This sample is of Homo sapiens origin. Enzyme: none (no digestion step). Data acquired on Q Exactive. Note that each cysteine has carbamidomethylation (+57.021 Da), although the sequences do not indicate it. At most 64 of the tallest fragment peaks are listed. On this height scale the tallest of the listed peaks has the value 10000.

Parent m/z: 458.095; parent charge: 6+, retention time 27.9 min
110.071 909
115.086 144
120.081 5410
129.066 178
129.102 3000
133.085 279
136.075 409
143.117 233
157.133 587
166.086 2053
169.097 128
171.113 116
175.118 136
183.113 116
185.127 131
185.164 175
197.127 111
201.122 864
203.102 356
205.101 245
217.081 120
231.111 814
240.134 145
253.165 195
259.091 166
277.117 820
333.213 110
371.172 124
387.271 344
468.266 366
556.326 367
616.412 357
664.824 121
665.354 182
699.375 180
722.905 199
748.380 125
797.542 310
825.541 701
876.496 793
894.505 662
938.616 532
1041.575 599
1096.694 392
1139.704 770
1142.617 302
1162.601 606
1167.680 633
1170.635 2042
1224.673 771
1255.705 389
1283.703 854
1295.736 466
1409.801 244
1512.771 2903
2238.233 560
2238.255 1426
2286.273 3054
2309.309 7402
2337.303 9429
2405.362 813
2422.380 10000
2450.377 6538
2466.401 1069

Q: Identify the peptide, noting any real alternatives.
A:
  AIKRCKHFELGGDKKRKGQVIQF (confident)

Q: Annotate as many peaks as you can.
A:
| m/z | ion |
|---|---|
| 110.071 | imm(H) |
| 120.081 | imm(F) |
| 143.117 | LG-CO internal |
| 157.133 | a2 |
| 166.086 | y1 |
| 171.113 | LG internal |
| 185.127 | b2 |
| 277.117 | y2-NH3 |
| 699.375 | b12++ |
| 748.380 | b13-NH3++ |
| 876.496 | b7-H2O |
| 894.505 | b7 |
| 1041.575 | b8 |
| 1255.705 | a10 |
| 1283.703 | b10 |
| 1512.771 | b13 |
| 2238.233 | b19 |
| 2309.309 | a20 |
| 2337.303 | b20 |
| 2422.380 | a21 |
| 2450.377 | b21 |

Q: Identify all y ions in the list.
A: y1.

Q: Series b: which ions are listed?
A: b2, b7, b8, b10, b12, b13, b19, b20 and b21.